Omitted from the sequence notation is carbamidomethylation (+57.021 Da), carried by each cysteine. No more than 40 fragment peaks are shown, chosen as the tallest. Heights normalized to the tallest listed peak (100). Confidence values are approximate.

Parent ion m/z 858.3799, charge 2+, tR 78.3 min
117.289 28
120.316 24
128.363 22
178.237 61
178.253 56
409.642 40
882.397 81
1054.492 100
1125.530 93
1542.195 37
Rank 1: DAM(+15.99)SGLATAGDSAGSFNK (about even)
Observed mass: 1714.745 Da
Ions assigned: y_9+ (882.397), y_11+ (1054.492), y_12+ (1125.530)

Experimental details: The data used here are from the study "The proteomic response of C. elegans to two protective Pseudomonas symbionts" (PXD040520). Sample organism: Caenorhabditis elegans. Conditions of this sample: material: whole body; genotype: wild type; treatment: Pseudomonas lurida MYb11; time: 12 h post L4 (young adult); medium: peptone-free medium plates. For digestion, trypsin was used. Run on Orbitrap Fusion Lumos, fragmented with HCD.